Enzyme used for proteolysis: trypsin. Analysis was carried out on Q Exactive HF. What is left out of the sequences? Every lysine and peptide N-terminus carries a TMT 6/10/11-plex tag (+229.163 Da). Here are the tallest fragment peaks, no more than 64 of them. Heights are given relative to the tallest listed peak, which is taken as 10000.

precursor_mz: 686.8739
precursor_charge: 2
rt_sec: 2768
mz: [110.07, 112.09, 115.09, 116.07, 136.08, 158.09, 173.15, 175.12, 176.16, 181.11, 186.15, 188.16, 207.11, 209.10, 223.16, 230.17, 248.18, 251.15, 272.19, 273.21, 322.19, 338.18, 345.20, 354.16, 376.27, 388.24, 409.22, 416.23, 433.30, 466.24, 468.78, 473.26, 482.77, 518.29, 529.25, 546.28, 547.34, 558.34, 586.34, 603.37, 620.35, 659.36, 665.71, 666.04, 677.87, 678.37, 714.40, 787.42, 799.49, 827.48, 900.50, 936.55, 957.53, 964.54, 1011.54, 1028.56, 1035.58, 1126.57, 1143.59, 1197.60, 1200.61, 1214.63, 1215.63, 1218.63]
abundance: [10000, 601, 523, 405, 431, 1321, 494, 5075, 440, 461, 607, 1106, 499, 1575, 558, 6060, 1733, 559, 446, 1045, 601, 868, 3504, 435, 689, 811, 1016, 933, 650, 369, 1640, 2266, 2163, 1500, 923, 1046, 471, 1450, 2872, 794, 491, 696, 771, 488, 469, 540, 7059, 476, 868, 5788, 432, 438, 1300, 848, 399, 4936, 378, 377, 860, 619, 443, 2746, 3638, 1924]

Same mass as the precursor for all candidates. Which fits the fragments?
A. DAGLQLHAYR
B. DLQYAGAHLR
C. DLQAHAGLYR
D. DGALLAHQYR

(A)
b and y ion matches: 19 for A, 5 for B, 8 for C and 11 for D.

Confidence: 99%
Peak assignments: immonium H = 110.07 | b5 = 714.40 | whole tag = 230.17 | b6 = 827.48 | y1 = 175.12 | y9 = 1028.56 | b1 = 345.20 | b4 = 586.34 | b3 = 473.26 | b7++ = 482.77 | int HA = 209.10 | b8++ = 518.29 | a4 = 558.34 | y1-NH3 = 158.09 | y8 = 957.53 | y4 = 546.28 | y3 = 409.22 | b2 = 416.23 | y4-NH3 = 529.25 | y2 = 338.18 | a6 = 799.49 | b7 = 964.54 | a2 = 388.24 | y5 = 659.36 | int LHA = 322.19 | immonium R-NH3 = 112.09 | int LH = 251.15 | int LH-CO = 223.16 | parent-NH3++ = 678.37 | y6 = 787.42 | parent-H2O++ = 677.87 | int HA-CO = 181.11 | a7 = 936.55 | y7 = 900.50 | immonium Y = 136.08 | y9-NH3 = 1011.54 | b8 = 1035.58